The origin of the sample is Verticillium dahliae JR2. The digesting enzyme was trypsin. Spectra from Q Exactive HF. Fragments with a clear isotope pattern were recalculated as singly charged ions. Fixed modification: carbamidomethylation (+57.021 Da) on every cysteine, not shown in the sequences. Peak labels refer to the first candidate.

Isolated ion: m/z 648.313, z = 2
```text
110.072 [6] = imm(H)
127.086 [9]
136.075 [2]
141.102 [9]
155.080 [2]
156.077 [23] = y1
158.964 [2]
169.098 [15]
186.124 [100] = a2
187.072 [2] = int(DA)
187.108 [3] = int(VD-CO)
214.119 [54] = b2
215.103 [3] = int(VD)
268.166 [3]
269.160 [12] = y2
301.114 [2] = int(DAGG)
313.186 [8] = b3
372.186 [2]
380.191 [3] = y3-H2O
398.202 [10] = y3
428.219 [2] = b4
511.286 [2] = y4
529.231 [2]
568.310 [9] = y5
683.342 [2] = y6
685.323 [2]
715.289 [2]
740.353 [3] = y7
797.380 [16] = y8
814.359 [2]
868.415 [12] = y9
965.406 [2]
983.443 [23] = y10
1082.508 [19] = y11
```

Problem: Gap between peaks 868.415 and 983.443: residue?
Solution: gap=115.028; residue=aspartate (D); residue mass=115.027

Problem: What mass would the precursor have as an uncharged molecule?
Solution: (m/z − 1.00728) × 2 = 1294.611 Da.

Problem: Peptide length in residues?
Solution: A total of 13 residues.

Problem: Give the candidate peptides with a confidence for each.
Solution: {"NVVDAGGDGIEIH": "99%"}